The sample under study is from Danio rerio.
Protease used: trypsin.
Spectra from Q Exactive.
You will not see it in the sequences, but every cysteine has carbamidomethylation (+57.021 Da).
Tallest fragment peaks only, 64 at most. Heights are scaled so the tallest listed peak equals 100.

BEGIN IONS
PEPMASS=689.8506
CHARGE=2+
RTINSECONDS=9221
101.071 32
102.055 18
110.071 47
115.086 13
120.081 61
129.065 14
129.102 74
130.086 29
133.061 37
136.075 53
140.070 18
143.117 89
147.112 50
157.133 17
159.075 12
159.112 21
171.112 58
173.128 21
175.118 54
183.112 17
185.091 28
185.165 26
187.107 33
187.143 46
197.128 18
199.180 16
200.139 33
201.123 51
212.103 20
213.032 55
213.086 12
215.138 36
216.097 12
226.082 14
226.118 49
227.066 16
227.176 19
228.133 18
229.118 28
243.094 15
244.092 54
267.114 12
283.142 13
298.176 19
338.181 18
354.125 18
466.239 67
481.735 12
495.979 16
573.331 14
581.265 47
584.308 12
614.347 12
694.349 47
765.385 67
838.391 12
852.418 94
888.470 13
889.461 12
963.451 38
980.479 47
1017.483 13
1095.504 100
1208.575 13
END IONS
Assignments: 175.118 is y1, 338.181 is y2, 466.239 is y3, 581.265 is y4, 694.349 is y5, 765.385 is y6, 852.418 is y7, 980.479 is y8, 1095.504 is y9, 1208.575 is y10, 171.112 is b2, 963.451 is y8-NH3, 481.735 is y8-H2O 2+, 143.117 is a2, 101.071 is Q immonium, 136.075 is Y immonium
Top hit: GLIDQSAIDQYR 50%; else GLIDQSALDQYR 50%
Observed mass: 1377.687 Da